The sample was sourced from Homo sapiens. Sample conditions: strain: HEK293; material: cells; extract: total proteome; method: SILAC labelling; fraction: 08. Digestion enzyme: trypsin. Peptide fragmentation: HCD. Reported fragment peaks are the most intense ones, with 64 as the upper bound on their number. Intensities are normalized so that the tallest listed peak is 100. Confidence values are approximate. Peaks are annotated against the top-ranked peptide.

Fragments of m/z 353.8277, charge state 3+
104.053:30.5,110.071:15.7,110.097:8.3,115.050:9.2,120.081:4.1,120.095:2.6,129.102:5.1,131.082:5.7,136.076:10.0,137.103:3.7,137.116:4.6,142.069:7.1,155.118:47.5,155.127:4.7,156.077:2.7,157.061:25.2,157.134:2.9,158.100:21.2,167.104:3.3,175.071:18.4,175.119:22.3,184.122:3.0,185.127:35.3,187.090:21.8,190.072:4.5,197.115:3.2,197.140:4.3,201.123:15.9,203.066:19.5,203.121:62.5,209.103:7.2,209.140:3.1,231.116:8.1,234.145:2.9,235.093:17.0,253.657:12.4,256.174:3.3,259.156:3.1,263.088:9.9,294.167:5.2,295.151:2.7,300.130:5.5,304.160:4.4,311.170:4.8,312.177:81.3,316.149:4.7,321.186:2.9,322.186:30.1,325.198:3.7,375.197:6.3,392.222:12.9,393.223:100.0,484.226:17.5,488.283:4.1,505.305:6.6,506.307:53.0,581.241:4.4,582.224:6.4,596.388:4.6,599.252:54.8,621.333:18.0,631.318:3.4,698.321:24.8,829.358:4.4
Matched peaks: 312.177 y2; 203.121 a2; 599.252 y5; 104.053 imm(M); 698.321 y6; 175.119 y1; 484.226 y4; 110.071 imm(H); 231.116 b2; 582.224 y5-NH3; 300.130 y5(2+); 294.167 y2-H2O; 829.358 y7; 581.241 y5-H2O; 295.151 y2-NH3
Ranking:
1) VMMVN[+0.9840]GDHR | 0.99
Mass error: -2.3 ppm; Share of listed intensity explained: 36%; Bond coverage: 6 of 8; Protein match: Histone-lysine N-methyltransferase EZH2 (EZH2, Q15910); Location: 699-707; Species: Homo sapiens; Neutral mass: 1058.461 Da